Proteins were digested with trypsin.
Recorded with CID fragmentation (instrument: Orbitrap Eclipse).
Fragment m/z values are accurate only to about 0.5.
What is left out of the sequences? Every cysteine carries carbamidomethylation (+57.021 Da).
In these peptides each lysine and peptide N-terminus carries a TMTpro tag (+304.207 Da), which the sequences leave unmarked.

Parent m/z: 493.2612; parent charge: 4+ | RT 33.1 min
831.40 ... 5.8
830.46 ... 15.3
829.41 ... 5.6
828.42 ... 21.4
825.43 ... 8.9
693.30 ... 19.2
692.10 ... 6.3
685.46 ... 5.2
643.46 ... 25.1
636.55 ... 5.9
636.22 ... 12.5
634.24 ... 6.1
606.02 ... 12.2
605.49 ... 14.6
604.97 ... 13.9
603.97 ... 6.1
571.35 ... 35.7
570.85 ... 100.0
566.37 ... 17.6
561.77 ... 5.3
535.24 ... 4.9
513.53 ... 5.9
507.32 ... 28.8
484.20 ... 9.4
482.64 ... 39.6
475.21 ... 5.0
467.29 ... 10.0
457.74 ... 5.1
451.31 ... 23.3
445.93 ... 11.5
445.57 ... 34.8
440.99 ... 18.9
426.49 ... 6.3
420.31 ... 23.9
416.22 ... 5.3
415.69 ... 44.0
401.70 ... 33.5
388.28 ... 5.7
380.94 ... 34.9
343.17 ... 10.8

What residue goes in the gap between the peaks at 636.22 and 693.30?
Gap 57.08: glycine (G), residue mass 57.02.

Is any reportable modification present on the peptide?
No, nothing to report.

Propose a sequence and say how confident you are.
SDEGHPEGTAPHK - secure

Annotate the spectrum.
y8+++ 380.94
b5++ 415.69
y10+++ 445.57
y1 451.31
y6++ 457.74
b2 507.32
y8++ 570.85
b10-H2O++ 634.24
b3 636.22
b10++ 643.46
y3 685.46
b11++ 692.10
b4 693.30
b5 830.46
b5 isotope 831.40